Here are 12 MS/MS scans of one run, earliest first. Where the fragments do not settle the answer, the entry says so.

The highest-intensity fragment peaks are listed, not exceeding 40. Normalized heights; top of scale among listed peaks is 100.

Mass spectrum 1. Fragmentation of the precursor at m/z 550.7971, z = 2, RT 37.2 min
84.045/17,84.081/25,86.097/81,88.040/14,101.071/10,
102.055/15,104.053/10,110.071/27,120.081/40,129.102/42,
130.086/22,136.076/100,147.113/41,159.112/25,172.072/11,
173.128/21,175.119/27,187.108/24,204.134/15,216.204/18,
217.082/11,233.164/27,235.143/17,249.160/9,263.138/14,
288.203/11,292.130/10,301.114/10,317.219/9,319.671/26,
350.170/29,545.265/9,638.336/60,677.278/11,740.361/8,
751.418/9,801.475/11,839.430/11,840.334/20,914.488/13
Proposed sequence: SVYLPHTAGR
Confidence in the match: 0.60
Precursor neutral mass: 1099.580 Da
Assignments: imm. Y = 136.08, imm. L/I = 86.10, y6+ = 638.34, b3+ = 350.17, imm. H = 110.07, y1+ = 175.12, y6++ = 319.67, a2+ = 159.11, b2+ = 187.11, internal VY-CO = 235.14, internal VY = 263.14, y8+ = 914.49, y7+ = 751.42

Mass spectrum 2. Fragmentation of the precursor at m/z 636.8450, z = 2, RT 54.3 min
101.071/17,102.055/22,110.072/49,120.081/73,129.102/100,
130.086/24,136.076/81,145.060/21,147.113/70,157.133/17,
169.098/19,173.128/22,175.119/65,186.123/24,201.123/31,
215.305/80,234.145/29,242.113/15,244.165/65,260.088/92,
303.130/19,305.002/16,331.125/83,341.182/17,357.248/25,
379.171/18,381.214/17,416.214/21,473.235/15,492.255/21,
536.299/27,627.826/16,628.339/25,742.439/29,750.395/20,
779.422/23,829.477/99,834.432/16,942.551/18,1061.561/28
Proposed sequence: SGPHIAVVEFSK at M+2
Confidence in the match: 0.99
Modifications: none
Precursor neutral mass: 1271.675 Da (M+2 peak)
Order taken from the database: S1-G2, A6-E9
Assignments: y1-H2O+ = 129.10, imm. F = 120.08, y1+ = 147.11, imm. H = 110.07, y2+ = 234.15, y1-NH3+ = 130.09, y7+ = 779.42, imm. E = 102.06, b2+ = 145.06, b5+ = 492.26, b4+ = 379.17, y3+ = 381.21, b3+ = 242.11

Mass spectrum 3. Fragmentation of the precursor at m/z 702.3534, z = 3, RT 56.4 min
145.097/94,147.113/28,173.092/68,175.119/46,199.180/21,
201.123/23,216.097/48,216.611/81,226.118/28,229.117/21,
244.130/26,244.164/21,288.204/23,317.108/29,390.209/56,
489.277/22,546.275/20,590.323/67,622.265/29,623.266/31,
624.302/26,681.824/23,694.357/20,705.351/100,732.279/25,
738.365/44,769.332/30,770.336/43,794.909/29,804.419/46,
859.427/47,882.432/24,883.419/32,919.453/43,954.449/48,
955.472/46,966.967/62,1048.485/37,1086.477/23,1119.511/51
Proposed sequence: no reliable match
Precursor neutral mass: 2104.038 Da

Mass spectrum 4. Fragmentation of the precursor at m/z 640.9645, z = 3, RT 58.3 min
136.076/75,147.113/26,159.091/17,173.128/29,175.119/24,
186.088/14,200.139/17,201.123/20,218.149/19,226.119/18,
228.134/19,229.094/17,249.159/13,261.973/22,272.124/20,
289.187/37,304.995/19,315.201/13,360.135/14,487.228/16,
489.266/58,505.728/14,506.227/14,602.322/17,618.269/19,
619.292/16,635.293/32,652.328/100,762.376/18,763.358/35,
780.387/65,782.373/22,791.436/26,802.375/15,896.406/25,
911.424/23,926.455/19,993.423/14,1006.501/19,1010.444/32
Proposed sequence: KFNNMFNNMQYGE(me)AAK
Confidence in the match: 0.90
Modifications: methylation on E13
Precursor neutral mass: 1919.872 Da
Order taken from the database: K1-M5, F6-N7, G12-E13
Assignments: y6+ = 652.33, imm. Y = 136.08, y7+ = 780.39, y5+ = 489.27, y3+ = 289.19, y7-NH3+ = 763.36, b5+ = 635.29, b8+ = 1010.44, y1+ = 147.11, b7+ = 896.41, y8+ = 911.42, y2-NH3+ = 201.12, internal GE(me)A = 272.12, b5-NH3+ = 618.27, y2+ = 218.15, y7-H2O+ = 762.38, y2-H2O+ = 200.14, internal NN = 229.09, b4-NH3+ = 487.23, b8++ M+1 = 506.23, b8-NH3+ = 993.42, internal NNM = 360.14, b8++ = 505.73

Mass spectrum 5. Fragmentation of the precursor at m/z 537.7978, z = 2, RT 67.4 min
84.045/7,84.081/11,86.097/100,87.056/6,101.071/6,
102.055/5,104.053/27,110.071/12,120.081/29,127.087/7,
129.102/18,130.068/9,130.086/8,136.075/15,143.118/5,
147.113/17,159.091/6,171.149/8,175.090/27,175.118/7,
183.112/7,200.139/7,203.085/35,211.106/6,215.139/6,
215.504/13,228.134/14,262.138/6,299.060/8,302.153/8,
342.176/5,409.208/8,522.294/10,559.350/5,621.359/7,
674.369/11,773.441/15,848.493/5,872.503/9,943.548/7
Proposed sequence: unidentified
Precursor neutral mass: 1073.581 Da

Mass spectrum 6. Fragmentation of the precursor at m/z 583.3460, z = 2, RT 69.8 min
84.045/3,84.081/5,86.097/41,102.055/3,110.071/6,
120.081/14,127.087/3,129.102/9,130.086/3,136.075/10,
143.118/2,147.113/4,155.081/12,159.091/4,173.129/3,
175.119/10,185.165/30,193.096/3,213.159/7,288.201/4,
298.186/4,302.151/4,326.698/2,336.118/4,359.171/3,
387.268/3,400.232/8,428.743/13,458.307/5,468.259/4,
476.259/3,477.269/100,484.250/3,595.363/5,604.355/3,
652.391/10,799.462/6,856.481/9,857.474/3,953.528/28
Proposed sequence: VIPGFGHAVLR
Confidence in the match: 0.99
Modifications: none
Precursor neutral mass: 1164.677 Da
Order taken from the database: V1-I2
Assignments: y9++ = 477.27, imm. L/I = 86.10, a2+ = 185.17, y9+ = 953.53, imm. F = 120.08, y8++ = 428.74, internal PG = 155.08, y6+ = 652.39, y1+ = 175.12, y8+ = 856.48, y7++ = 400.23, b2+ = 213.16, imm. H = 110.07, y7+ = 799.46, y4+ = 458.31, y5+ = 595.36, internal PGF = 302.15, y2+ = 288.20, y5++ = 298.19, y3+ = 387.27, internal PGFG = 359.17, internal PG-CO = 127.09, y6++ = 326.70

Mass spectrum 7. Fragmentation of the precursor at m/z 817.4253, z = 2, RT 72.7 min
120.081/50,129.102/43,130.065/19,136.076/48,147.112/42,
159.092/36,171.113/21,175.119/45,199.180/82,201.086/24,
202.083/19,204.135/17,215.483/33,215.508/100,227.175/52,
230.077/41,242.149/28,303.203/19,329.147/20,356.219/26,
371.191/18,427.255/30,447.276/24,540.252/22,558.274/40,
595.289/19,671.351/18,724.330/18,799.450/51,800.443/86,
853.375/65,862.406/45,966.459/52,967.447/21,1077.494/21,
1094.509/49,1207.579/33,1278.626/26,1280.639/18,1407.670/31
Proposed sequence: LIEALQLEENE(me)YR
Confidence in the match: 0.80
Other possibilities: LIEALQLEE(me)NEYR (0.05)
The doubt is over which residue is modified.
Precursor neutral mass: 1632.836 Da
Assignments, taking the likeliest candidate: a2+ = 199.18, y6+ = 853.38, y7+ = 966.46, b2+ = 227.18, y8+ = 1094.51, imm. Y = 136.08, y1+ = 175.12, y9+ = 1207.58, y11+ = 1407.67, b4+ = 427.26, internal LQ = 242.15, b3+ = 356.22, y10+ = 1278.63, internal EA = 201.09, y8-NH3+ = 1077.49, y4+ = 595.29, internal QLE = 371.19, y5+ = 724.33

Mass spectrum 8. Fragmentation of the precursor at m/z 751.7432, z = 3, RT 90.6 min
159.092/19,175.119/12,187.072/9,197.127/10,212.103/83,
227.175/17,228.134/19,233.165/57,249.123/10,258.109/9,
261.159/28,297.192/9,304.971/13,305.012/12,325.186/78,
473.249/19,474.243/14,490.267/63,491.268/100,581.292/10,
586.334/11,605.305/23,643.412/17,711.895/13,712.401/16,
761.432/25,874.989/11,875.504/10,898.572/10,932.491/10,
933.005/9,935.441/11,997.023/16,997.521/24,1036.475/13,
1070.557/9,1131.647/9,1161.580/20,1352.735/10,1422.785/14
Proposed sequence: IFEN(deam)GGIVAAVC(cam)HGVVGLVNVK
Confidence in the match: 0.85
Modifications: deamidation on N4 and carbamidomethylation on C12
Precursor neutral mass: 2252.208 Da
Order taken from the database: G5-I7, A9-K22
Assignments: a2+ = 233.17, b2+ = 261.16, y15++ = 761.43, y20++ M+1 = 997.52, internal GGI = 228.13, y20++ = 997.02, y14++ M+1 = 712.40, y14+ = 1422.79, y14++ = 711.90, y18++ = 874.99, y19++ = 932.49, y21++ = 1070.56

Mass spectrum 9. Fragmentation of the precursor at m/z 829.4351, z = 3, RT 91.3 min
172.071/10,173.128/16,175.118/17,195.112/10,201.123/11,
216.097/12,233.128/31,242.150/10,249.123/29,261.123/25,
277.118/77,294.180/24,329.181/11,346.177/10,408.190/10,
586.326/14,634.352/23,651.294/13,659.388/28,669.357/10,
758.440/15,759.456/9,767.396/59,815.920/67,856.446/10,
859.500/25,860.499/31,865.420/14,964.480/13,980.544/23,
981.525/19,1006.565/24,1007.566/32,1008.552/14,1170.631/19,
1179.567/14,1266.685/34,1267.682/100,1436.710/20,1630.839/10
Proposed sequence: GNISLQSGVPPPE(me)ESPTIFLDFK
Confidence in the match: 0.20
Other possibilities: GNISLQSGVPPPEE(me)SPTIFLDFK (0.20)
The doubt is over which residue is modified.
Precursor neutral mass: 2485.283 Da
Assignments, taking the likeliest candidate: y14++ = 815.92, y13++ = 767.40, y2+ = 294.18, y8+ = 980.54, y12+ = 1436.71, y10-NH3+ = 1179.57, internal PPPE(me)ES = 651.29, internal SLQ = 329.18, b2+ = 172.07, b9+ = 856.45, y14+ = 1630.84, y5+ = 669.36

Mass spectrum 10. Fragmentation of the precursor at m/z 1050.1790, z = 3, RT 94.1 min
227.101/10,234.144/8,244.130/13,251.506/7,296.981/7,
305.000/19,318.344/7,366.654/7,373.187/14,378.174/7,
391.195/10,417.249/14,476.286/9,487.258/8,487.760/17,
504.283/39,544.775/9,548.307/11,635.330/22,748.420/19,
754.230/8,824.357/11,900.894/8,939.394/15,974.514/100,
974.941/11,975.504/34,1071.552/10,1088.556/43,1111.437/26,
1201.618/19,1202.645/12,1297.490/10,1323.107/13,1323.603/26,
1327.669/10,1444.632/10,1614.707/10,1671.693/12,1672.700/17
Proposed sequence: no confident match
Precursor neutral mass: 3147.515 Da

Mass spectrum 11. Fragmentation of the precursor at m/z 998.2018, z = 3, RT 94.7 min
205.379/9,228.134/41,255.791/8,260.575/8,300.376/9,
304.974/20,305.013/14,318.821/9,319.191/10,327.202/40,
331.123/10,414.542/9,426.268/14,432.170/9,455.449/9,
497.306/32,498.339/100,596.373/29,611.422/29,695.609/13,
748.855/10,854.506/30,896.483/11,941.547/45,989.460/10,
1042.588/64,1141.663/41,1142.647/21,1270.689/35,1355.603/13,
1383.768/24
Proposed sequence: unknown
Precursor neutral mass: 2991.584 Da

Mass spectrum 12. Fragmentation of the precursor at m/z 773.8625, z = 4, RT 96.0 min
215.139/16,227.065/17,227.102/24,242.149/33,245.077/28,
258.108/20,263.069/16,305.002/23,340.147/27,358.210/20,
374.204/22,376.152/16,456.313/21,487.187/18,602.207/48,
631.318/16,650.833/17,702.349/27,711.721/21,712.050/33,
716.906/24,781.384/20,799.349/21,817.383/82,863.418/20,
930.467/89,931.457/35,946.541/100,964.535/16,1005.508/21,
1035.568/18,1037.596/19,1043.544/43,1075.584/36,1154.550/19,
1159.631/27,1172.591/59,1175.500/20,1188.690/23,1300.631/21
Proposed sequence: EDLM(ox)DMFSVHTVEEIQELLDAHEAFK
Confidence in the match: 0.75
Other possibilities: EDLMDM(ox)FSVHTVEEIQELLDAHEAFK (0.10)
The doubt is over which residue is modified.
Precursor neutral mass: 3091.421 Da
Assignments, taking the likeliest candidate: y8+ = 930.47, y7+ = 817.38, y10+ = 1172.59, b5-H2O+ = 602.21, y9+ = 1043.54, internal IQ = 242.15, b2+ = 245.08, b3-H2O+ = 340.15, y6+ = 702.35, y11+ = 1300.63, y22+++ = 863.42, y20+++ = 781.38, internal QE = 258.11, b4-H2O+ = 487.19, y11++ = 650.83, b2-H2O+ = 227.07, internal M(ox)D = 263.07, y5+ = 631.32, internal DLM(ox) = 376.15

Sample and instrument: The protease used was trypsin. Fragmentation: HCD; instrument: Q Exactive HF-X.